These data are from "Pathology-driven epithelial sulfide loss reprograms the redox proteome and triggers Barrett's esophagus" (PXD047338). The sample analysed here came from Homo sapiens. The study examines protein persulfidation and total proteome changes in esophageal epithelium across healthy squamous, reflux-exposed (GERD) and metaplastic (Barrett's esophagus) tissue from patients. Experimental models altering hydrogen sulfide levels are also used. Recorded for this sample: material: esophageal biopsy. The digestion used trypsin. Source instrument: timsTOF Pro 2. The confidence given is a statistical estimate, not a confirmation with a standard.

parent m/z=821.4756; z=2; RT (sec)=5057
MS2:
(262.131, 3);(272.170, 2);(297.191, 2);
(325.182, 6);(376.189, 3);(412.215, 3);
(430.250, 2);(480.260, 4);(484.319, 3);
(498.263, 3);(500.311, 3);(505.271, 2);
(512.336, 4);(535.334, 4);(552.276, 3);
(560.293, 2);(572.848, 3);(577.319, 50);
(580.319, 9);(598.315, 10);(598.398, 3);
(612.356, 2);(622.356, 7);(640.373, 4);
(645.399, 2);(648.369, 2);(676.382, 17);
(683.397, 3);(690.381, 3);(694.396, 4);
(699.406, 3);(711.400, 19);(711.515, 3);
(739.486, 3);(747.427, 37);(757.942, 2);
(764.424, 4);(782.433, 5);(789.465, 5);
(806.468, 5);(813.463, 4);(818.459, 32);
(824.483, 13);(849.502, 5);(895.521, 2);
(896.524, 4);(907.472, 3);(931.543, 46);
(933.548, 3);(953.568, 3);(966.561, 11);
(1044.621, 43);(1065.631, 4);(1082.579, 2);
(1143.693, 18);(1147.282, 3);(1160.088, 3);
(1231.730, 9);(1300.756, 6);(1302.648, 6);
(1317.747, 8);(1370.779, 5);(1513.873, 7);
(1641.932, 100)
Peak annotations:
272.170 y2
480.260 y4
577.319 y5
676.382 y6
747.427 y7
818.459 y8
931.543 y9
1044.621 y10
1143.693 y11
1317.747 y13
1513.873 y15
325.182 b4
412.215 b5
598.315 b7
711.400 b8
824.483 b9
895.521 b10
966.561 b11
1065.631 b12
1370.779 b15
560.293 y5-NH3
1300.756 y13-NH3
580.319 b7-H2O
806.468 b9-H2O
297.191 a4
1641.932 p
Ranking:
#1 AGPVSSVLLAAVPAHPR	secure, 99%
Molecular formula: C74H124N22O20; Error: +0.3 ppm; Bond coverage: 12 of 16; From protein: V-set and immunoglobulin domain-containing protein 10-like (VSIG10L, Q86VR7); Taxon: Homo sapiens; Residues the ladder does not order: A1-G2, P3-V4, A14-H15, P16-R17